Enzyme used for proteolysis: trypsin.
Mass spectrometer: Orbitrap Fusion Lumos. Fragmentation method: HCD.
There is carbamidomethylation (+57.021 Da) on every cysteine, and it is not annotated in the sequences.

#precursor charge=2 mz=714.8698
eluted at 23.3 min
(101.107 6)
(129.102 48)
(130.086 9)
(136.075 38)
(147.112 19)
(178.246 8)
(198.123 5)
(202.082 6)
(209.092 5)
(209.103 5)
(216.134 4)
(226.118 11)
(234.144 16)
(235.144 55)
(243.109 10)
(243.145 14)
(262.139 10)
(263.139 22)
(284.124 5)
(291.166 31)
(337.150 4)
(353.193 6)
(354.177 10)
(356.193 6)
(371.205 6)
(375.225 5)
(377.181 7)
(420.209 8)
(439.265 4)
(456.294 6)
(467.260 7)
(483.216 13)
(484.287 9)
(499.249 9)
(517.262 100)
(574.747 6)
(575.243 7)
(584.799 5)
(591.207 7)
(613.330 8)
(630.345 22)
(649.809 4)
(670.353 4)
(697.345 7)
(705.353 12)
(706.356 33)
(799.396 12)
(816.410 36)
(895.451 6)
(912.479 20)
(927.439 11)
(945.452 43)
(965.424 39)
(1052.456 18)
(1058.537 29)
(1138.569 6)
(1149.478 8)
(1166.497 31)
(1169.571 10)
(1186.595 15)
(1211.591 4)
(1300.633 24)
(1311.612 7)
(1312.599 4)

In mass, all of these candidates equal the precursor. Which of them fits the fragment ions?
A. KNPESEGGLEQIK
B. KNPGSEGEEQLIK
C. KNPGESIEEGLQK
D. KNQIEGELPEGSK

The peptide is KNQIEGELPEGSK (D).

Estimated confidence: 0.99
Fragment ions: y1 147.112, y2 234.144, y3 291.166, y4 420.209, y5 517.262, y6 630.345, y8 816.410, y9 945.452, y10 1058.537, y11 1186.595, y12 1300.633, b2 243.145, b3 371.205, b4 484.287, b5 613.330, b6 670.353, b7 799.396, b8 912.479, b10 1138.569, y1-18 129.102, y1-17 130.086, y2-18 216.134, y5-18 499.249, y9-18 927.439, y11-17 1169.571, y11-18^2+ 584.799, b2-17 226.118, b3-18 353.193, b3-17 354.177, b4-17 467.260, b8-17 895.451, a1 101.107, a4 456.294, precursor-17^2+ 706.356, internal NQ 243.109, internal PEG 284.124, internal NQI 356.193